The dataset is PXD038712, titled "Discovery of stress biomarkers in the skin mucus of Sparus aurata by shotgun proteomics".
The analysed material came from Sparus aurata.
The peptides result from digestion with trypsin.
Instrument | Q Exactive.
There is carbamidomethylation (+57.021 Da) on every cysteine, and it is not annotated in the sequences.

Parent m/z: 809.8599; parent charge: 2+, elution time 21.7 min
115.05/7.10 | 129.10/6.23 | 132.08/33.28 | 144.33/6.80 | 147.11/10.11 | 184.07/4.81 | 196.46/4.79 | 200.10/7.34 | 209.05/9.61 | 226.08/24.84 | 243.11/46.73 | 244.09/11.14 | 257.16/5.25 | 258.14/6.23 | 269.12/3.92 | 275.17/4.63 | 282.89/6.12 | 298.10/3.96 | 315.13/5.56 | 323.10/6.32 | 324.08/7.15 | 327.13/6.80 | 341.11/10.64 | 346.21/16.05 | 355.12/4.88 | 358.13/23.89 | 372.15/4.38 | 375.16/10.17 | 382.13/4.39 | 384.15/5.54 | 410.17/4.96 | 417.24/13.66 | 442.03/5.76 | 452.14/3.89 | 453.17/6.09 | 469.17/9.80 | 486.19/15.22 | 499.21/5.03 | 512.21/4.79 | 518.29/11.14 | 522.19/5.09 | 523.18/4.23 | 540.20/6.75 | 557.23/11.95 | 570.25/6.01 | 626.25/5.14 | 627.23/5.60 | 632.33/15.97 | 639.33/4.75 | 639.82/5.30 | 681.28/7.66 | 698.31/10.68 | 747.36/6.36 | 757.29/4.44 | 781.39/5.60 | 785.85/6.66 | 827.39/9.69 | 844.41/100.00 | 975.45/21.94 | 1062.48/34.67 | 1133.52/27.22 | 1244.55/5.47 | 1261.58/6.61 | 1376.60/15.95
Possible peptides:
1. NQDQASMPDNTAAQK [0.99]
Mods: none; Elemental formula: C63H103N21O27S; Calculated monoisotopic mass: 1617.7053 Da; Intensity explained: 73%; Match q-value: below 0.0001; Source protein: Myosin-10-like (myh14, A0A671X9Y8); Location: 399-413; Taxon: Sparus aurata
Ions assigned: y1-H2O at 129.10, y1 at 147.11, int. QA at 200.10, b2-NH3 at 226.08, b2 at 243.11, int. QD at 244.09, y2-H2O at 257.16, y2-NH3 at 258.14, y2 at 275.17, int. DQA at 315.13, int. PDN at 327.13, b3-NH3 at 341.11, y3 at 346.21, b3 at 358.13, int. QDQ at 372.15, y4 at 417.24, b4-NH3 at 469.17, b4 at 486.19, int. PDNTA at 499.21, y5 at 518.29, b5-NH3 at 540.20, b5 at 557.23, int. PDNTAA at 570.25, b6-H2O at 626.25, b6-NH3 at 627.23, y6 at 632.33, y7 at 747.36, b7-H2O at 757.29, y8-NH3 at 827.39, y8 at 844.41, y9 at 975.45, y10 at 1062.48, y11 at 1133.52, y12-NH3 at 1244.55, y12 at 1261.58, y13 at 1376.60